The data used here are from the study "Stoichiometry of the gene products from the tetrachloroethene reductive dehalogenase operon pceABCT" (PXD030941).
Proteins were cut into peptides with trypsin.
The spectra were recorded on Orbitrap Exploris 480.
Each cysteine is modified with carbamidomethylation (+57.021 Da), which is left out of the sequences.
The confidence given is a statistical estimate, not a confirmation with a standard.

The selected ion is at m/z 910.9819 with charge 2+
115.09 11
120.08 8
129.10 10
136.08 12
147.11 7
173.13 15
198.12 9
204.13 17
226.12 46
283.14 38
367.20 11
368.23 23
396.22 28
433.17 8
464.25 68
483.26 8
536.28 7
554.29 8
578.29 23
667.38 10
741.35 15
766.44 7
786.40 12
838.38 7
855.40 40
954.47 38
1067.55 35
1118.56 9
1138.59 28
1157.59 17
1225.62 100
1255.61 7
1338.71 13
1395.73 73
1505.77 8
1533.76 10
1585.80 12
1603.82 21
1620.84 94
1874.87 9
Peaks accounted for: 129.10: y1-H2O+ | 136.08: imm Y | 147.11: y1+ | 173.13: a2+ | 198.12: internal PQ-CO | 204.13: y2+ | 226.12: internal PQ | 283.14: internal PQG | 367.20: y3+ | 396.22: internal IPQG | 464.25: y4+ | 483.26: b5+ | 554.29: internal PQGISA | 578.29: y5+ | 741.35: y6+ | 838.38: y7-NH3+ | 855.40: y7+ | 954.47: y8+ | 1067.55: y9+ | 1138.59: y10+ | 1225.62: y11+ | 1338.71: y12+ | 1395.73: y13+ | 1505.77: y14-H2O+ | 1603.82: y15-NH3+ | 1620.84: y15+
First choice: SIPQGISALVNYNPYGK
Certainty: very high
Mods: none
Theoretical neutral mass: 1819.9468 Da
Precursor mass error: +1.3 ppm
Intensity explained: 84%
Backbone bonds with an ion: 14 of 16
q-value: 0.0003
Precursor neutral mass: 1819.949 Da
Stretches of unproven order: S1-I2, P3-Q4